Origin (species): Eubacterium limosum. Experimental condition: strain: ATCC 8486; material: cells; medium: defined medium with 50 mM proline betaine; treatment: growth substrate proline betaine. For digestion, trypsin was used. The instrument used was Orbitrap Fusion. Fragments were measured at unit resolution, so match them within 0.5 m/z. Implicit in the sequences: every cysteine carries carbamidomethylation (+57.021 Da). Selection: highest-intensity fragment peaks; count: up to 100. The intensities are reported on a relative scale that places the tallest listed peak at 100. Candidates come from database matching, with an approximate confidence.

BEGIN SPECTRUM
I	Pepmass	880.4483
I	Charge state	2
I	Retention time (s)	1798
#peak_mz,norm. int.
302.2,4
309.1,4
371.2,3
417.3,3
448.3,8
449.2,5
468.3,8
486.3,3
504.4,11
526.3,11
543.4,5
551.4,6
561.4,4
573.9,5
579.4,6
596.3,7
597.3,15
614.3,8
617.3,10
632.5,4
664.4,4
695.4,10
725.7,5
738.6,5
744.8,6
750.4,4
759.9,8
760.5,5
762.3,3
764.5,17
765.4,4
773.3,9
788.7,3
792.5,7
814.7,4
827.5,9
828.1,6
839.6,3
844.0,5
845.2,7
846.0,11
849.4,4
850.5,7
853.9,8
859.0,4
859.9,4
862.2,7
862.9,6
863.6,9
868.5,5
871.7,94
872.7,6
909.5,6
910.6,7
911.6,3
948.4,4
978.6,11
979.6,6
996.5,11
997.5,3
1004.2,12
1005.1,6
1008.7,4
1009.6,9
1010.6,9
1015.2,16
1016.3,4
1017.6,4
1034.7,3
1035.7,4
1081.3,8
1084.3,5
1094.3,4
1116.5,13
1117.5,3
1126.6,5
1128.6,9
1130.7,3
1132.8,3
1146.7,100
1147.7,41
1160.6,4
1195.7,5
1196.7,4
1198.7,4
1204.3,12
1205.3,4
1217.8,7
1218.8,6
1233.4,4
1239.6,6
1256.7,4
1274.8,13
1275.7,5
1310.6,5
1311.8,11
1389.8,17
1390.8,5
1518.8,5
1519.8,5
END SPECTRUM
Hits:
1) QIEN[Deamidated]GAPADVFISAAQK | 0.98
Mods: deamidation on N4
Elemental formula: C77H122N20O27
Precursor error: +1.8 ppm
Bonds covered: 11 of 16
Observed mass: 1758.882 Da
Peaks accounted for: b3 371.2 | y4 417.3 | b4-H2O 468.3 | b4 486.3 | y5 504.4 | b5-NH3 526.3 | b5 543.4 | y11^2+ 573.9 | b6-H2O 596.3 | b6-NH3 597.3 | b6 614.3 | y6 617.3 | y14^2+ 695.4 | y7 764.5 | y8 863.6 | precursor-H2O^2+ 871.7 | y9 978.6 | b10 996.5 | b10 isotope 997.5 | b11-NH3 1126.6 | y11-H2O 1128.6 | y11 1146.7 | y11 isotope 1147.7 | y12 1217.8 | y12 isotope 1218.8 | b12-NH3 1239.6 | b12 1256.7 | y13 1274.8 | y13 isotope 1275.7 | y14 1389.8 | y14 isotope 1390.8 | y15 1518.8 | y15 isotope 1519.8